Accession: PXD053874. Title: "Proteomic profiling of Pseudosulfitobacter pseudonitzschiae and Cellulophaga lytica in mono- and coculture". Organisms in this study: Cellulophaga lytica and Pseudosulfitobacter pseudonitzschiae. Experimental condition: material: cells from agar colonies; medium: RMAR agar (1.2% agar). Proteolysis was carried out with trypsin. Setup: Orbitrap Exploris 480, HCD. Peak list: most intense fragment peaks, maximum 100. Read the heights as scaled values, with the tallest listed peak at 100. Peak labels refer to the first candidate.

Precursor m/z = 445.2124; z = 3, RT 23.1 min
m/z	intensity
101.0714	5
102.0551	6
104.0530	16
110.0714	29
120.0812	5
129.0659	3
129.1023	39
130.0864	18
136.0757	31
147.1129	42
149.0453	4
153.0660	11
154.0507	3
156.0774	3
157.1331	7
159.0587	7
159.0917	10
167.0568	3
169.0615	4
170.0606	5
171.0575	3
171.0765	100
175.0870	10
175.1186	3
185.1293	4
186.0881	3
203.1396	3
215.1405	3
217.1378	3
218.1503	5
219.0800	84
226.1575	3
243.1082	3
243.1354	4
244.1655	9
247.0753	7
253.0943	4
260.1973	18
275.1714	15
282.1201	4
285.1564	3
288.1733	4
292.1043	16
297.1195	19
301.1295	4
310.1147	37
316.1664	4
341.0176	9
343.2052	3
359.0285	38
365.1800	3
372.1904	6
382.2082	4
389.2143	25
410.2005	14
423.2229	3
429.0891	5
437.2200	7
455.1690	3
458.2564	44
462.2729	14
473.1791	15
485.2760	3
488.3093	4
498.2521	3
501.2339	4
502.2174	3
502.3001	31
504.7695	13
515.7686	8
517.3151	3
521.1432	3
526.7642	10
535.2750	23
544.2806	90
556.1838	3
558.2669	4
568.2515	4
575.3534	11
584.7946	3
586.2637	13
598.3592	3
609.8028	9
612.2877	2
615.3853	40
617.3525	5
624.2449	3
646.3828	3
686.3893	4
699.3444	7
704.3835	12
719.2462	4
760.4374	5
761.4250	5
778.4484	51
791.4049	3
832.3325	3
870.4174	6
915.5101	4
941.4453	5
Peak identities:
y1	147.1129
y2	218.1503
y3	275.1714
y4	389.2143
y5	502.3001
y6	615.3853
y7	778.4484
y8	915.5101
y8++	458.2564
y9++	515.7686
y10++	544.2806
y11++	609.8028
b2	247.0753
b5	556.1838
b6	719.2462
b7	832.3325
y1-H2O	129.1023
y1-NH3	130.0864
y4-NH3	372.1904
y5-NH3	485.2760
y6-NH3	598.3592
y7-NH3	761.4250
y10-H2O++	535.2750
a2	219.0800
internal-GA-CO	101.0714
internal-GA	129.0659
internal-NGA	243.1082
internal-DH	253.0943
internal-LNG	285.1564
internal-HY	301.1295
internal-GDH	310.1147
internal-GDHY	473.1791
Imm-M	104.0530
Imm-H	110.0714
Imm-Y	136.0757
Potential peptides:
1) DMGDHYLLNGAK | confident
Precursor error: +1.6 ppm
Share of listed intensity explained: 58%
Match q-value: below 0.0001